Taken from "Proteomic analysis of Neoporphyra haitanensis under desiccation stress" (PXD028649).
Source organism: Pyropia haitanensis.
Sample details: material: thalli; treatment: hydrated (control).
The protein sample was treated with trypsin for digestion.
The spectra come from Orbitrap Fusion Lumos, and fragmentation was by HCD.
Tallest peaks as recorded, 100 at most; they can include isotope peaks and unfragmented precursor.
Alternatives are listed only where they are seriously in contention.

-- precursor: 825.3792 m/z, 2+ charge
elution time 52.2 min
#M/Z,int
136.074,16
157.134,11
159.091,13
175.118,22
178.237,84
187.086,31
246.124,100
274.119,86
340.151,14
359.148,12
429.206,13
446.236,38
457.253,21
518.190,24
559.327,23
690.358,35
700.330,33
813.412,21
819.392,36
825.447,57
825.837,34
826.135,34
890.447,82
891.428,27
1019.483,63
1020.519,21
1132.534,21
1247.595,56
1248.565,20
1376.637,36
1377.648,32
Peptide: SWEDLEAEMLNGQK
How sure: near certain, 99%
Modified residues: none | Chemical formula: C70H108N18O26S | Matched intensity: 52% | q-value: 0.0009 | Order not shown by the fragments: S1-W2, A7-E8, M9-L10, N11-K14
Labelled peaks: immonium W at 159.091, a2 at 246.124, b2 at 274.119, y4-NH3 at 429.206, y4 at 446.236, b4 at 518.190, y6 at 690.358, y8 at 890.447, y9 at 1019.483, y11 at 1247.595, y12 at 1376.637, y12 iso1 at 1377.648